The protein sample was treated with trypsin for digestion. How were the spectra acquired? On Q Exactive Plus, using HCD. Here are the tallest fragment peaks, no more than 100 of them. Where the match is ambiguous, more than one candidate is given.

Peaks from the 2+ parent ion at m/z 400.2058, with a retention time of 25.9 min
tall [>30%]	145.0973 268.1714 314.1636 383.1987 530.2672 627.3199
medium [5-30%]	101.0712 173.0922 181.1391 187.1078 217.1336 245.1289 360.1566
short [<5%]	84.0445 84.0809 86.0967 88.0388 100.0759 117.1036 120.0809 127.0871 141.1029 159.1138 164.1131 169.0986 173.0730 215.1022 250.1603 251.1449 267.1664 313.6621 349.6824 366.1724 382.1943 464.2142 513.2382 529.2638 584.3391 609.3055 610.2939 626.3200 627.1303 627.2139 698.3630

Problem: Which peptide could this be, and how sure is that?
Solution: TAPFDSR[+6.0201] [0.99]

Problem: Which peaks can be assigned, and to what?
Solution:
* 88.0388 = immonium D
* 120.0809 = immonium F
* 141.1029 = int AP-CO
* 145.0973 = a_2
* 164.1131 = y_1-NH3
* 169.0986 = int AP
* 173.0922 = b_2
* 181.1391 = y_1
* 217.1336 = int PF-CO
* 245.1289 = int PF
* 250.1603 = y_2-H2O
* 251.1449 = y_2-NH3
* 268.1714 = y_2
* 314.1636 = y_5²⁺
* 349.6824 = y_6²⁺
* 360.1566 = int PFD
* 366.1724 = y_3-NH3
* 383.1987 = y_3
* 513.2382 = y_4-NH3
* 530.2672 = y_4
* 609.3055 = y_5-H2O
* 610.2939 = y_5-NH3
* 627.3199 = y_5
* 698.3630 = y_6

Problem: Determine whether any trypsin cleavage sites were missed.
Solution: Count: 0.

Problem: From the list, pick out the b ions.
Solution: b2.

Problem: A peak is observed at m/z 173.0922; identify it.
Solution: m/z 173.0922 is identified as b_2, representing the first 2 residues (TA), charge 1+.